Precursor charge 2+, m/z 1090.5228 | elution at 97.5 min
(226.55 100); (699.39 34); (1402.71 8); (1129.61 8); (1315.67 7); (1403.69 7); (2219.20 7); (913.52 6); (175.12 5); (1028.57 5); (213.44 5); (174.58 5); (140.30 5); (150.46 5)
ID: TTAELDM[Oxidation]SWTDTLPWLQR [90%]
Modified residues: oxidation on M7
Chemical formula: C96H146N24O32S
Calculated monoisotopic mass: 2179.0256 Da
Mass error: +2.5 ppm
Explained intensity: 36%
Bond coverage: 7 of 17
Observed mass: 2179.031 Da
Peak labels: 699.39 is y5 | 1402.71 is y11 | 1129.61 is y9 | 1315.67 is y10 | 913.52 is y7 | 175.12 is y1 | 1028.57 is y8

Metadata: The origin of the sample is Fomitopsis pinicola. Peptides were produced with trypsin as the protease. Spectrometer: Orbitrap Exploris 480.